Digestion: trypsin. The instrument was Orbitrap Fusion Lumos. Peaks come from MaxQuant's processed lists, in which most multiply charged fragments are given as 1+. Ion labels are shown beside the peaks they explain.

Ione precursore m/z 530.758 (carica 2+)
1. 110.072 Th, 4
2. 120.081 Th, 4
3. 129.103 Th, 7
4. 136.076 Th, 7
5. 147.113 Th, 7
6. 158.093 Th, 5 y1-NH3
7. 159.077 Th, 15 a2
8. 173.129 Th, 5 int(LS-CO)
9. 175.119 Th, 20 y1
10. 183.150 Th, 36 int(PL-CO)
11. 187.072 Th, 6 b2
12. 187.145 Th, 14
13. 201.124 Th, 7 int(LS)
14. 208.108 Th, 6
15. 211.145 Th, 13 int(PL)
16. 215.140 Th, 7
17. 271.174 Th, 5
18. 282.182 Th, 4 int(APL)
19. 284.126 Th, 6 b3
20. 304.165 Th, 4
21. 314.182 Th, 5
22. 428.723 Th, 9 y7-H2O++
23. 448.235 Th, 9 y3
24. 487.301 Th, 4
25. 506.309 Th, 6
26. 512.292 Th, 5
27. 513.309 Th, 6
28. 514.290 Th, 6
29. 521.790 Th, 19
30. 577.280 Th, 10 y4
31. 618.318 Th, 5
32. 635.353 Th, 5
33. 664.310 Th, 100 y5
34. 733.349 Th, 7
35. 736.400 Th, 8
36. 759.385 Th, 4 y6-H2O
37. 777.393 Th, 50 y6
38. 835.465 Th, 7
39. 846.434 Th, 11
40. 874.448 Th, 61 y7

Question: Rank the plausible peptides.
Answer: DAPLSELC(cam)R
Posterior probability: 0.99
Next best: n/a

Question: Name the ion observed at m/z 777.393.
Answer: That's y6 at m/z 777.393, in other words the last 6 residues (LSELCR), charge 1+.

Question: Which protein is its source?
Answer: Terminal nucleotidyltransferase 4B (Tent4b, Q68ED3), residues 625 to 633.